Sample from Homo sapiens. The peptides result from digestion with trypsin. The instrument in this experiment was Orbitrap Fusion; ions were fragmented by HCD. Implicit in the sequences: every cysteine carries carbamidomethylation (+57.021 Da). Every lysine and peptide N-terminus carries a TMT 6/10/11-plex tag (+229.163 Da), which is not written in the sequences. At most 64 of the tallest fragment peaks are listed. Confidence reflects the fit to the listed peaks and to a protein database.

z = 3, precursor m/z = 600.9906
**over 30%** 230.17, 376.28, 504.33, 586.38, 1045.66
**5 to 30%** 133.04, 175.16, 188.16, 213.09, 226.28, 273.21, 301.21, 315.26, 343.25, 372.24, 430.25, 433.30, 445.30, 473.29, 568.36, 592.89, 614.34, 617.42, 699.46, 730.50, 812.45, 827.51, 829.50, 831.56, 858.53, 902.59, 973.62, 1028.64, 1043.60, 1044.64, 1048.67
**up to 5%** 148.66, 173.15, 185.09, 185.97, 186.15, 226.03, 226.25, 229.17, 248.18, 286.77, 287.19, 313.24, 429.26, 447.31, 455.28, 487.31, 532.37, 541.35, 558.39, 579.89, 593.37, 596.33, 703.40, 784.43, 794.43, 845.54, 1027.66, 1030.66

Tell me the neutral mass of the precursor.
The neutral mass is 1799.950 Da, from (m/z − 1.00728) × 3.

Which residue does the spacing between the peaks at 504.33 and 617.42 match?
The gap amounts to 113.09; the matching residue is leucine or isoleucine (L/I) at residue mass 113.08.

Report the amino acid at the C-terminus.
Lysine, i.e. K.

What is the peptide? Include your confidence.
EAPSPTCPDLGAK - 99%

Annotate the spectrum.
imm C(cam) 133.04, tag ion 230.17, y1 376.28, b2 430.25, y2 447.31, y3-NH3 487.31, y3 504.33, b4-H2O 596.33, b4 614.34, y4 617.42, b6-H2O 794.43, b6 812.45, y6 829.50

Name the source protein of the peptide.
E3 SUMO-protein ligase CBX4 (CBX4, O00257), residues 179 to 191.

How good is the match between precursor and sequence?
The m/z calculates to 600.9904, so the error is +0.4 ppm.